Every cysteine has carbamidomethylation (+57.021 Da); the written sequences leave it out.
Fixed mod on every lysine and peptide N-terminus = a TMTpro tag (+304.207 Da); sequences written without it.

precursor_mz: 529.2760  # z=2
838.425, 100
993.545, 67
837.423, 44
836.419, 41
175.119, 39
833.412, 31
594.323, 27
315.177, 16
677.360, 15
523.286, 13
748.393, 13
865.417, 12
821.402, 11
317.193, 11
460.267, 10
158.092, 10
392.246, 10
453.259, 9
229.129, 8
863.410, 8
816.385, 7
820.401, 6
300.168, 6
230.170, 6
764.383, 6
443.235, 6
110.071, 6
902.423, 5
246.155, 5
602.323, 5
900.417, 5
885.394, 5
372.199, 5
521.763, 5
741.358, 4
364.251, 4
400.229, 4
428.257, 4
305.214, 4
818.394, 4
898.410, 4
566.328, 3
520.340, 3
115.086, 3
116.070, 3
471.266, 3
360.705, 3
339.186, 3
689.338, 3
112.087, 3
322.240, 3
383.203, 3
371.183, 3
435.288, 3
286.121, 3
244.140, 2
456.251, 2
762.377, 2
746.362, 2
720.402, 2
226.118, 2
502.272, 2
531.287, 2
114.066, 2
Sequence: SMAM[Oxidation]AAR, probability 0.99
Monoisotopic mass: 1056.5381 Da
Explained intensity: 29%
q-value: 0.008
Order not fixed by the main ion series: none
Ions assigned:
* 175.119 = y1
* 246.155 = y2
* 317.193 = y3
* 392.246 = b1
* 523.286 = b2
* 594.323 = b3
* 741.358 = b4
* 158.092 = y1-NH3
* 229.129 = y2-NH3
* 300.168 = y3-NH3
* 400.229 = y4-CH4SO
* 471.266 = y5-CH4SO
* 677.360 = b4-CH4SO
* 748.393 = b5-CH4SO
* 865.417 = b6-H2O
* 364.251 = a1
* 566.328 = a3
* 112.087 = immonium R-NH3
* 305.214 = tag ion

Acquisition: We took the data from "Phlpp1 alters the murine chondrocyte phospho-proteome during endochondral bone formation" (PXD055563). The sample analysed here came from Mus musculus. Conditions of this sample: material: chondrocytes; extract: total protein (unenriched); fraction: 12. The protease here was trypsin. Instrument of acquisition: Orbitrap Fusion Lumos.